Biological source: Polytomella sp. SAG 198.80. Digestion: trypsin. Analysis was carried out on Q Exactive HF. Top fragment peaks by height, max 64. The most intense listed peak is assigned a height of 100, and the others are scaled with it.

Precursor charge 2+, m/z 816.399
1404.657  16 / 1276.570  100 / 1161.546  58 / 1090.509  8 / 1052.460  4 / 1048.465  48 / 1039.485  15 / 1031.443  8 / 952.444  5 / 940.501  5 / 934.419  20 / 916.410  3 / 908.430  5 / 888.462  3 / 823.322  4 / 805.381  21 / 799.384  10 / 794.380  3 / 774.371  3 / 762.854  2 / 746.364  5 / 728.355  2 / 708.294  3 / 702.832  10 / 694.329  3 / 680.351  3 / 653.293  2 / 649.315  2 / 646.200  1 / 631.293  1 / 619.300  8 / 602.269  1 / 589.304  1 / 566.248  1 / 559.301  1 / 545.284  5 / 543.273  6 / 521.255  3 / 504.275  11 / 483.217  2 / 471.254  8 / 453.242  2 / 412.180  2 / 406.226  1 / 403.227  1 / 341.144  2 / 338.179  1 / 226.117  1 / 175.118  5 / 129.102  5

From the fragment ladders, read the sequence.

The precursor m/z of 816.399 at charge 2+ translates to a neutral mass of 1630.783 Da.

y series (read from the C-terminus; start 19.018, water plus a proton):
y1 175.118: +156.100 = R
y3 403.227: +228.109 = a mass that would fit D + L/I, or E + V, or M + P
y4 504.275: +101.048 = T
y5 619.300: +115.025 = D
y6 805.381: +186.081 = W
y7 934.419: +129.038 = E
y8 1048.465: +114.046 = N
y9 1161.546: +113.081 = L/I
y10 1276.570: +115.024 = D
y11 1404.657: +128.087 = K
What remains between the final y ion and the whole peptide (MH+)? 227.13 = a mass that would fit A + R, or L/I + N, or Q + V

Sequence with mass gaps: <gap 227.13>KDLNEWDT<gap 228.109>R. Read L as L or I.

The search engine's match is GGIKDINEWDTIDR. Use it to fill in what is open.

227.13 = GGI (calculated 227.127)
228.109 = ID (calculated 228.111)
Whole peptide: calculated 1630.795 Da, measured 1630.783.

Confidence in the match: high, 99%
Ion assignments: y1 = 175.118, y3 = 403.227, b5-H2O = 453.242, b5 = 471.254, y4 = 504.275, y5-NH3 = 602.269, y5 = 619.300, y11-NH3^2 = 694.329, y11^2 = 702.832, y6 = 805.381, y7-H2O = 916.410, y7 = 934.419, y8-NH3 = 1031.443, y8 = 1048.465, y9 = 1161.546, y10 = 1276.570, y11 = 1404.657